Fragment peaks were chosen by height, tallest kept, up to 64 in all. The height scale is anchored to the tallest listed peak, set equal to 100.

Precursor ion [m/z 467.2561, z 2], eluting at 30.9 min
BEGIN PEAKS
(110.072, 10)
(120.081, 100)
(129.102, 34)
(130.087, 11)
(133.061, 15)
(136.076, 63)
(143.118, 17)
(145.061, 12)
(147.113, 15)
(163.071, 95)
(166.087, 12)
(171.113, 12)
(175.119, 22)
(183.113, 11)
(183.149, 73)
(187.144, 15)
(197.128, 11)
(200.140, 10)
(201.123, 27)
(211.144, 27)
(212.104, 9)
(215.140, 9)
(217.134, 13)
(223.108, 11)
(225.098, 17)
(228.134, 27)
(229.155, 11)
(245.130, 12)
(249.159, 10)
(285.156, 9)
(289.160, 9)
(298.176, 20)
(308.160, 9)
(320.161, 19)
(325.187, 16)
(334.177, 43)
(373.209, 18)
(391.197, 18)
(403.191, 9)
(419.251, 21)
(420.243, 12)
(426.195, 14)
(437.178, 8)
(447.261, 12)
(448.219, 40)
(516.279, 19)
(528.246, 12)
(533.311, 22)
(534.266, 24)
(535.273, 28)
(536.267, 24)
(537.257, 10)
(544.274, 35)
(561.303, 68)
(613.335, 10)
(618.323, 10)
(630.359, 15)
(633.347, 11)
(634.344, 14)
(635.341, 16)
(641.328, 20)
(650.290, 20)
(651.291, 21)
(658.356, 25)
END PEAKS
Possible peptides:
#1 YLLNGGSPI	40%
Measured neutral mass: 932.498 Da
Fragment ions:
* 136.076 = immonium Y
* 211.144 = y2-H2O
* 229.155 = y2
* 249.159 = a2
* 298.176 = y3-H2O
* 373.209 = y4
* 533.311 = a5
* 544.274 = y6
* 561.303 = b5
* 618.323 = b6

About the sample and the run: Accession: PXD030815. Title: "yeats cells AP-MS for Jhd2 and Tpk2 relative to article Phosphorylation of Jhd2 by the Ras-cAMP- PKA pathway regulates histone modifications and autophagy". The analysed material came from Saccharomyces cerevisiae. The study asks how glucose availability, via the Ras-cAMP-PKA pathway, regulates histone H3K4 trimethylation through phosphorylation of the demethylase Jhd2 by the PKA subunit Tpk2. Affinity purification-mass spectrometry of tagged Jhd2 and Tpk2 from yeast was used to find interacting proteins and to map Jhd2 phosphorylation sites (S321, S340). Sample conditions: material: affinity-purified protein complexes from cell lysate; medium: YPD rich medium; time: grown to OD600 1.0; extract: anti-FLAG or IgG bead affinity purification, on-bead trypsin digest. Proteins were digested with trypsin. MS2 spectra: HCD, acquired on Q Exactive HF.